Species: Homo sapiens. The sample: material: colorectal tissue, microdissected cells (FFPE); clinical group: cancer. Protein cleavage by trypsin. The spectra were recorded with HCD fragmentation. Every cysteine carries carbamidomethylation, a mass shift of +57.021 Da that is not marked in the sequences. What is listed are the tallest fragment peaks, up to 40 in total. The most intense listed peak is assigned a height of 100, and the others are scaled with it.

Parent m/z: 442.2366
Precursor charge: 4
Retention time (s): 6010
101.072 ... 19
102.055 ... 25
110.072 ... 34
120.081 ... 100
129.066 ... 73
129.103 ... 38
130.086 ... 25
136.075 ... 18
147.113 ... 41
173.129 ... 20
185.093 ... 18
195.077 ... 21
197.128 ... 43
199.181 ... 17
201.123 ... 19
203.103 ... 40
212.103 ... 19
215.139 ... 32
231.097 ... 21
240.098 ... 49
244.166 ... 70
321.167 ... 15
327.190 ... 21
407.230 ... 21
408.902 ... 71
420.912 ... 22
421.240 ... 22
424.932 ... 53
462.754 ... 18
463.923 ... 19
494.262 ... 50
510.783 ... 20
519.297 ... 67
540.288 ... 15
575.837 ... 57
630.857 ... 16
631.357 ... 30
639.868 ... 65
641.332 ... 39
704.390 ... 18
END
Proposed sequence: EQTEQILRDIQQHK (confident, 99%)
Modified residues: none
Theoretical neutral mass: 1764.9119 Da
Bond coverage: 8 of 13
Protein match: Trifunctional purine biosynthetic protein adenosine-3 (GART, P22102)
Taxon: Homo sapiens
Observed mass: 1764.917 Da
Residues whose order the peaks leave open: E1-T3, R8-D9, Q11-H13
Identified fragments: 101.072 -> imm. Q; 102.055 -> a1; 110.072 -> imm. H; 129.103 -> y1-H2O; 130.086 -> y1-NH3; 147.113 -> y1; 240.098 -> b2-H2O; 327.190 -> y5^2+; 462.754 -> y7^2+; 510.783 -> y8-NH3^2+; 519.297 -> y8^2+; 540.288 -> y4; 575.837 -> y9^2+; 630.857 -> y10-H2O^2+; 631.357 -> y10-NH3^2+; 639.868 -> y10^2+; 704.390 -> y11^2+